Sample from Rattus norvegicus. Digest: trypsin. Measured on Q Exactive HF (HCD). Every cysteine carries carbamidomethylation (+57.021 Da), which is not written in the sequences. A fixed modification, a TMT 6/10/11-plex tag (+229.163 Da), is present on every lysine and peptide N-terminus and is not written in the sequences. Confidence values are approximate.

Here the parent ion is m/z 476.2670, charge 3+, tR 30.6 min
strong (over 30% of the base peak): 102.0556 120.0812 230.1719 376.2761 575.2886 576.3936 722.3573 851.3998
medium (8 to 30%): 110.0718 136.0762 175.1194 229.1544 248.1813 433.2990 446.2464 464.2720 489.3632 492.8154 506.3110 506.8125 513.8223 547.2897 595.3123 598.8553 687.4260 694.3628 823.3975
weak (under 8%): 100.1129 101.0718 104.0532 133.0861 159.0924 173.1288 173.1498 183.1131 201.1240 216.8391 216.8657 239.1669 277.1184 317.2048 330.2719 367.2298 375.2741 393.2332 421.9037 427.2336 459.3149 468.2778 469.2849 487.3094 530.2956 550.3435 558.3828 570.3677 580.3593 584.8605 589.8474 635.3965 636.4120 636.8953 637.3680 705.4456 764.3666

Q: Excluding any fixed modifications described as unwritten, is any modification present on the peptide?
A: No modifications to list.

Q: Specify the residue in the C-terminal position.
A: K (lysine).

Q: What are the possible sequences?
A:
#1 SEEFEVTK: high, 99%

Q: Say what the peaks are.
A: 102.0556 is imm(E), 120.0812 is imm(F), 173.1288 is internal-VT-CO, 183.1131 is internal-VT-H2O, 201.1240 is internal-VT, 230.1719 is cleaved tag, 239.1669 is y2 2+, 277.1184 is internal-EF, 317.2048 is b1, 376.2761 is y1, 446.2464 is b2, 459.3149 is y2-H2O, 547.2897 is a3, 558.3828 is y3-H2O, 575.2886 is b3, 576.3936 is y3, 687.4260 is y4-H2O, 694.3628 is a4, 722.3573 is b4, 851.3998 is b5